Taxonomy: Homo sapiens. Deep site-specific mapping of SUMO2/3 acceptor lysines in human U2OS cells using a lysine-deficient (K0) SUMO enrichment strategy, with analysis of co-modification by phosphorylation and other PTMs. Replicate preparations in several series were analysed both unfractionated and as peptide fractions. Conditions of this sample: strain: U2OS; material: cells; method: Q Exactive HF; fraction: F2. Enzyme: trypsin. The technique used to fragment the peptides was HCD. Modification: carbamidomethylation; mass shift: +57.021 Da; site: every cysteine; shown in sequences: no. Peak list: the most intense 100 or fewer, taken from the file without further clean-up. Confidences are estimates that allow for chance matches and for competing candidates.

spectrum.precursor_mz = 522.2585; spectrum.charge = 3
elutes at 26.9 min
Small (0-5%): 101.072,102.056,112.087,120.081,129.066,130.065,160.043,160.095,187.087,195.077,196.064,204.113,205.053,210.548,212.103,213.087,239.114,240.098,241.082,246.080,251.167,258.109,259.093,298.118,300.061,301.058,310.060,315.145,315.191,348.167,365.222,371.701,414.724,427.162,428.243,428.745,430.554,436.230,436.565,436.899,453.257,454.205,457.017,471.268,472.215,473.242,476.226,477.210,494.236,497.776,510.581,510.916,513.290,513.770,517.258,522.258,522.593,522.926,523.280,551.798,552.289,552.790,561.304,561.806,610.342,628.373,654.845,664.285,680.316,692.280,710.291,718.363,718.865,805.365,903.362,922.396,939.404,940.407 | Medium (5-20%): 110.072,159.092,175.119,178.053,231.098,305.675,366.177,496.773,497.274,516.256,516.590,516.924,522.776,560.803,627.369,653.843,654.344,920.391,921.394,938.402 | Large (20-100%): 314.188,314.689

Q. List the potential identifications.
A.
* EEWQHLDPAQRR | 0.99

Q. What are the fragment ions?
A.
- imm. Q, 101.072
- a1, 102.056
- imm. H, 110.072
- imm. R-NH3, 112.087
- imm. W, 159.092
- imm. W M+1, 160.095
- y1, 175.119
- internal DP, 213.087
- a2, 231.098
- b2-H2O, 241.082
- b2, 259.093
- y5-NH3 2+, 305.675
- y5 2+, 314.188
- y5 2+ M+1, 314.689
- internal WQ, 315.145
- y5 2+ M+2, 315.191
- internal HLD, 366.177
- y6 2+, 371.701
- b3-H2O, 427.162
- y7 2+, 428.243
- y7 2+ M+1, 428.745
- y10 3+, 436.230
- y10 3+ M+1, 436.565
- y10 3+ M+2, 436.899
- internal PAQR, 453.257
- internal QHLD, 494.236
- y8 2+, 496.773
- y8 2+ M+1, 497.274
- y8 2+ M+2, 497.776
- y4-NH3, 513.290
- p-H2O 3+, 516.256
- p-H2O 3+ M+1, 516.590
- p-H2O 3+ M+2, 516.924
- p-H2O 3+ M+3, 517.258
- p 3+, 522.258
- p 3+ M+1, 522.593
- p 3+ M+2, 522.926
- y9-H2O 2+, 551.798
- y9-NH3 2+, 552.289
- y9-NH3 2+ M+1, 552.790
- y9 2+, 560.803
- y9 2+ M+1, 561.304
- y9 2+ M+2, 561.806
- y5-NH3, 610.342
- y5, 627.369
- y5 M+1, 628.373
- y10 2+, 653.843
- y10 2+ M+1, 654.344
- y10 2+ M+2, 654.845
- b5-H2O, 692.280
- b5, 710.291
- y11 2+, 718.363
- y11 2+ M+1, 718.865
- b6-H2O, 805.365
- b7-H2O, 920.391
- b7-H2O M+1, 921.394
- b7-H2O M+2, 922.396
- b7, 938.402
- b7 M+1, 939.404
- b7 M+2, 940.407